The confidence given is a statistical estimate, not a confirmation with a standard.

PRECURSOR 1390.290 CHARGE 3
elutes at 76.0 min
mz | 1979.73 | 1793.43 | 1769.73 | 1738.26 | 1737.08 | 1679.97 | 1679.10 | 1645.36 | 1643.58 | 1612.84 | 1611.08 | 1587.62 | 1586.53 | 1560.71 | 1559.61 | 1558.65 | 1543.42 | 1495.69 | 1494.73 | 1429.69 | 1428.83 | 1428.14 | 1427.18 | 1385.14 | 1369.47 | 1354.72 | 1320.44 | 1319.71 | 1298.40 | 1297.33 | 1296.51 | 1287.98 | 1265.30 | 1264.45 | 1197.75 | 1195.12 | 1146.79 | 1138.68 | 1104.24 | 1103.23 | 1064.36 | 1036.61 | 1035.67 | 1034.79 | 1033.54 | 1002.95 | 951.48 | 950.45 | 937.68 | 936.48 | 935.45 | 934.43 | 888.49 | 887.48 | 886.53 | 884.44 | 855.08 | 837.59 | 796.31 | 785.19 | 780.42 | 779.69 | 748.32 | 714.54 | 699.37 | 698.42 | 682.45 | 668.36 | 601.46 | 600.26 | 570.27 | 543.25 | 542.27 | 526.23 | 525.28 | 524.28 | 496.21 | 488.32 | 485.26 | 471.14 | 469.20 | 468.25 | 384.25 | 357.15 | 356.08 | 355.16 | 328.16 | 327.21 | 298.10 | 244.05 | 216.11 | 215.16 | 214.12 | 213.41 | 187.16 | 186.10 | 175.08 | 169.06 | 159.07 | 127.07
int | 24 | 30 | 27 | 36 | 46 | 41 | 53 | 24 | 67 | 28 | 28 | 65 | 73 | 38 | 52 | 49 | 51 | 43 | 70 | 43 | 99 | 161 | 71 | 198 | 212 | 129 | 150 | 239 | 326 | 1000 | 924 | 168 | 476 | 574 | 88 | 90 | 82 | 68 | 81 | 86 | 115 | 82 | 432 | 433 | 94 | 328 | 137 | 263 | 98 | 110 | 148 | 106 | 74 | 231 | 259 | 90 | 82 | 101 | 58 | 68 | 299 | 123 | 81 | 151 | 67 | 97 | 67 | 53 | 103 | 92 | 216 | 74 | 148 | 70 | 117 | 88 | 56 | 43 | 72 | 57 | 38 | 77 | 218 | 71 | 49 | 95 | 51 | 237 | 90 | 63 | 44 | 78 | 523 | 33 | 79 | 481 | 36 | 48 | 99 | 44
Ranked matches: {"NVLGWQDANSTEFDPTTSHPVVVDMPEHNPGQ[Deamidated]M[Oxidation]GGTMR": 0.40, "NVLGWQDANSTEFDPTTSHPVVVDMPEHN[Deamidated]PGQM[Oxidation]GGTMR": 0.10, "NVLGWQDANSTEFDPTTSHPVVVDMPEHNPGQM[Oxidation]GGTMR as its M+1 isotope": 0.10, "NVLGWQDANSTEFDPTTSHPVVVDMPEHN[Deamidated]PGQMGGTM[Oxidation]R": 0.05, "another sequence or form": 0.35}
Assigned peaks under the best match: 1296.51 (y24^2), 214.12 (b2), 186.10 (a2), 1034.79 (y19^2), 327.21 (b3), 384.25 (b4), 570.27 (b5), 542.27 (a5), 934.43 (y9-NH3), 159.07 (W immonium), 698.42 (b6), 884.44 (b8), 1197.75 (y22^2), 1146.79 (y21^2), 796.31 (b7-NH3), 668.36 (y6), 1559.61 (y14), 175.08 (y1)

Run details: Species of origin: Homo sapiens. Conditions of this sample: strain: HEK293T; material: cells; extract: GFP-Trap immunoprecipitate, on-bead tryptic digest. Peptides were produced with trypsin as the protease. How were the spectra acquired? On Orbitrap Fusion, using HCD. Fragment m/z values are accurate only to about 0.5.